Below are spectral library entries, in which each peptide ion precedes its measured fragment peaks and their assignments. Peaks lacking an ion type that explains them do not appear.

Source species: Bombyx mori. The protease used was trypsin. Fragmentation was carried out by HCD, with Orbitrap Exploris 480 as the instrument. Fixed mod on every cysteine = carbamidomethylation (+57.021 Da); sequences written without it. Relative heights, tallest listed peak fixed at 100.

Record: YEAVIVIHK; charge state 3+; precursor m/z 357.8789
129.102 25 y1-18
130.086 19 y1-17
136.076 100 Imm-Y
147.113 33 y1
265.119 13 a2
266.162 11 y2-18
284.171 36 y2
293.114 25 b2
350.220 9 internal-VIH
364.150 38 b3
397.258 14 y3
435.224 5 a4
463.219 6 b4
496.327 20 y4
609.409 15 y5
708.476 4 y6
Confidence in the match: very high, 99%

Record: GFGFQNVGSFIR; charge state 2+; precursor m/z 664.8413
175.119 47 y1
177.102 84 a2
205.097 41 b2
262.119 36 b3
271.176 7 y2-17
276.135 10 internal-FQ
288.204 6 y2
435.276 7 y3
451.746 7 y8-18^2+
522.305 13 y4
579.326 100 y5
678.394 38 y6
775.414 8 y7-17
792.438 83 y7
903.469 24 y8-17
920.496 63 y8
1067.561 10 y9
1107.554 6 y10-17
1124.588 35 y10
Confidence in the match: very high, 99%

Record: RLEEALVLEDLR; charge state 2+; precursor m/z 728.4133
157.109 4 y1-18
158.093 4 y1-17
175.119 17 y1
201.124 2 internal-DL-28
229.118 1 internal-DL
253.166 2 b2-17
270.193 2 b2
271.176 4 y2-17
288.203 100 y2
358.162 2 internal-LED
386.205 1 y3-17
399.235 4 b3
403.233 4 y3
500.287 2 a4
511.254 2 b4-17
528.278 4 b4
582.286 1 b5-17
599.317 2 b5
645.362 1 y5
695.374 2 b6-17
712.404 4 b6
719.412 2 parent-18^2+
719.901 19 parent-17^2+
744.435 1 y6
783.475 1 a7
794.442 2 b7-17
811.470 8 b7
924.557 3 b8
928.551 4 y8
1025.609 2 a9
1053.597 6 b9
1057.589 4 y9
1151.597 9 b10-17
1168.624 71 b10
1186.632 4 y10
1281.706 2 b11
1299.721 6 y11
Confidence in the match: very high, 99%